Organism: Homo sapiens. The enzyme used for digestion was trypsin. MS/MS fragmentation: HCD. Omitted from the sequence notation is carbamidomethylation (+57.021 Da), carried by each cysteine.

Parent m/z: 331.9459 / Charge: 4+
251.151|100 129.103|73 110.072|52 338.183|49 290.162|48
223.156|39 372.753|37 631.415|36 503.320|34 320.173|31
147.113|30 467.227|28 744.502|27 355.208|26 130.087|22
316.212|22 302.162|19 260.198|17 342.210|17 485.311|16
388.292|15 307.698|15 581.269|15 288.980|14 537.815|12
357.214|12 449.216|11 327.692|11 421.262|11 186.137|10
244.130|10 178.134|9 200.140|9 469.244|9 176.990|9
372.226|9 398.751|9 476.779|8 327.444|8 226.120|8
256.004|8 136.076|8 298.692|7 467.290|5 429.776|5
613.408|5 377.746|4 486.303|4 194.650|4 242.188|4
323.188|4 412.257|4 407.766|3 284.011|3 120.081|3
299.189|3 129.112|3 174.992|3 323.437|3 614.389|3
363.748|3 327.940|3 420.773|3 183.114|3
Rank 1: HLSENIKDKLK - 99%
Modified residues: none; Formula: C58H101N17O18; Calculated monoisotopic mass: 1323.7510 Da; Precursor error: +2.6 ppm; Explained intensity: 76%; Precursor neutral mass: 1323.754 Da; Stretches of unproven order: H1-L2
Fragment annotation: [(110.072, "H immonium"), (129.103, "y1-H2O+"), (130.087, "y1-NH3+"), (147.113, "y1+"), (186.137, "y3-NH3++"), (194.650, "y3++"), (223.156, "a2+"), (242.188, "y2-H2O+"), (244.130, "internal-KD"), (251.151, "b2+"), (260.198, "y2+"), (307.698, "y5-NH3++"), (316.212, "y5++"), (320.173, "b3-H2O+"), (327.444, "prec-H2O++++"), (327.692, "prec-NH3++++"), (327.940, "prec-NH3++++ M+1"), (338.183, "b3+"), (357.214, "internal-IKD"), (363.748, "y6-H2O++"), (372.226, "internal-KDK"), (372.753, "y6++"), (388.292, "y3+"), (420.773, "y7-H2O++"), (421.262, "y7-NH3++"), (429.776, "y7++"), (449.216, "b4-H2O+"), (467.227, "b4+"), (469.244, "b8++"), (485.311, "y4-H2O+"), (503.320, "y4+"), (537.815, "y9++"), (581.269, "b5+"), (613.408, "y5-H2O+"), (614.389, "y5-NH3+"), (631.415, "y5+"), (744.502, "y6+")]